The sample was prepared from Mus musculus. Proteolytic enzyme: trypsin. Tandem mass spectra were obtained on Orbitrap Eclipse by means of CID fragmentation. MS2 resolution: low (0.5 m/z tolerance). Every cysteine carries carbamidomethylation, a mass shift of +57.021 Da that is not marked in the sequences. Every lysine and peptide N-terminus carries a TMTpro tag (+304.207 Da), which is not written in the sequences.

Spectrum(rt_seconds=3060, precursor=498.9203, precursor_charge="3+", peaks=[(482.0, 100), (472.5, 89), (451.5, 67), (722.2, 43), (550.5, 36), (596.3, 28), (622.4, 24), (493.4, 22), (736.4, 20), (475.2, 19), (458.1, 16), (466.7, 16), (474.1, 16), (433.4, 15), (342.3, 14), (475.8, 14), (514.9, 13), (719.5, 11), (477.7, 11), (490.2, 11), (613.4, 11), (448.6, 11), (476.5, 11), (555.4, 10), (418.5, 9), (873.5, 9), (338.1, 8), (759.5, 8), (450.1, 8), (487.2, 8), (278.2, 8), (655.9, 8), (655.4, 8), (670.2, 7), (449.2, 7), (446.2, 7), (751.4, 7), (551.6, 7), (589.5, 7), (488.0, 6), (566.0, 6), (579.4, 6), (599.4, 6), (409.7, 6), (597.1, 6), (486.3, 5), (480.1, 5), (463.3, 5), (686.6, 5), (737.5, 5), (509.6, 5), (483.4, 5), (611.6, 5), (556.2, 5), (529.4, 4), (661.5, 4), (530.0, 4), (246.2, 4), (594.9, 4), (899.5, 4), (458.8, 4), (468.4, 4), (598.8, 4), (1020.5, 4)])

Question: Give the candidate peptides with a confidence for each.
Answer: QYYNFHYR
Chance of being right: 0.99

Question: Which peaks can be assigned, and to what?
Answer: 338.1 y2+, 475.2 y3+, 622.4 y4+, 736.4 y5+, 899.5 y6+, 450.1 y6++, 433.4 b1+, 596.3 b2+, 759.5 b3+, 873.5 b4+, 1020.5 b5+, 737.5 y5+ M+1